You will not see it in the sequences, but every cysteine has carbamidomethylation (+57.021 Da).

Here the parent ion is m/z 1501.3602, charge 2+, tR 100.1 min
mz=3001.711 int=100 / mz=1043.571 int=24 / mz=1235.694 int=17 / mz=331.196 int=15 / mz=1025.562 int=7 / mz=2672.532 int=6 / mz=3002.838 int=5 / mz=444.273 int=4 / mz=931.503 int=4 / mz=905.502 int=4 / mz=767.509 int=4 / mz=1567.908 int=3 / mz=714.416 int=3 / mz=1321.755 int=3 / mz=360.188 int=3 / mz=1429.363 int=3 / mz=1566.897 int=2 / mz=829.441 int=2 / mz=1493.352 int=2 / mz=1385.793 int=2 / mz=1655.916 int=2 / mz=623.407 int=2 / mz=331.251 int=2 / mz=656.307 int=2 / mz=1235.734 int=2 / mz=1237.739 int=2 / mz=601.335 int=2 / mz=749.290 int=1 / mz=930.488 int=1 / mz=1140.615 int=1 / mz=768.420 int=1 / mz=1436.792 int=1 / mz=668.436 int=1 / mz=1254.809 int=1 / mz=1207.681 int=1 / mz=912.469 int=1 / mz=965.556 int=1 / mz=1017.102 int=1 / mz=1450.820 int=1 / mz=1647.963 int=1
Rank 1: VIM(ox)LQLDTLPLTLVSLPENQPLLIPSK
ID confidence: 0.99
Elemental formula: C138H237N31O40S | Calculated monoisotopic mass: 3000.7185 Da | Matched intensity: 82% | Protein match: Granulin a (grna, A0A8C9Y2V5) | Residues: 630-656 | Order not shown by the fragments: V1-M3, L4-Q5, L11-T12, L13-V14, S15-L16, P17-Q20, P21-L23, P25-K27
Peaks accounted for: 331.196 y3 | 360.188 b3 | 444.273 y4 | 601.335 b5 | 714.416 b6 | 767.509 y7 | 829.441 b7 | 912.469 b8-18 | 930.488 b8 | 1025.562 b9-18 | 1043.571 b9 | 1140.615 b10 | 1235.694 y11 | 1321.755 y24^2 | 1450.820 b13-17 | 1566.897 b14 | 1567.908 b14 M+1 | 1647.963 y15 | 3001.711 precursor

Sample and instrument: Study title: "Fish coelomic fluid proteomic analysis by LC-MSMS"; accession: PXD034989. The protease here was trypsin. Data acquired on timsTOF Pro.